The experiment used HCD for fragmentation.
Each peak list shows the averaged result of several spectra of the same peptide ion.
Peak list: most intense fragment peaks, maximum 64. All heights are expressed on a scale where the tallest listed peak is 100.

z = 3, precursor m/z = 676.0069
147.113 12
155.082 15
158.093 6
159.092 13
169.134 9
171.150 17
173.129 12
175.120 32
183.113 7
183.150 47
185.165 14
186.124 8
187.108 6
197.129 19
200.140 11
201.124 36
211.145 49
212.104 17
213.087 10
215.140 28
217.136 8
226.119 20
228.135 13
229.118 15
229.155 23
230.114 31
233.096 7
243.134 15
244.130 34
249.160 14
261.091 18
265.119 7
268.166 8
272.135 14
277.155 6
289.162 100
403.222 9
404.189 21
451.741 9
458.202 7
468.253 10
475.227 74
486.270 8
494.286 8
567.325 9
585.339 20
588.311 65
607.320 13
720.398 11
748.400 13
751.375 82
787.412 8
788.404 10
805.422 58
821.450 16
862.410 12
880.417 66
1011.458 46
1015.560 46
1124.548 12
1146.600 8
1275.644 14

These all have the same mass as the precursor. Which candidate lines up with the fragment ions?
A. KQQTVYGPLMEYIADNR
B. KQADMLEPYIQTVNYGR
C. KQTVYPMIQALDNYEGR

A: KQQTVYGPLMEYIADNR. b and y ions with a match: 17 for A, 1 for B and 1 for C.

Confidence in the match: 99%
Peaks accounted for:
| m/z | ion |
|---|---|
| 175.120 | y1+ |
| 289.162 | y2+ |
| 404.189 | y3+ |
| 475.227 | y4+ |
| 588.311 | y5+ |
| 751.375 | y6+ |
| 880.417 | y7+ |
| 1011.458 | y8+ |
| 1124.548 | y9+ |
| 486.270 | b4+ |
| 585.339 | b5+ |
| 748.400 | b6+ |
| 805.422 | b7+ |
| 451.741 | b8++ |
| 1015.560 | b9+ |
| 1146.600 | b10+ |
| 1275.644 | b11+ |
| 158.093 | y1-NH3+ |
| 272.135 | y2-NH3+ |
| 458.202 | y4-NH3+ |
| 862.410 | y7-H2O+ |
| 468.253 | b4-H2O+ |
| 567.325 | b5-H2O+ |
| 787.412 | b7-H2O+ |
| 720.398 | a6+ |
| 155.082 | GP internal |
| 173.129 | TV-CO internal |
| 183.113 | TV-H2O internal |
| 183.150 | PL-CO internal |
| 201.124 | TV internal |
| 211.145 | PL internal |
| 212.104 | QT-H2O internal |
| 230.114 | QT internal |
| 233.096 | ME-CO internal |
| 249.160 | YI-CO internal |
| 261.091 | ME internal |
| 268.166 | GPL internal |
| 277.155 | YI internal |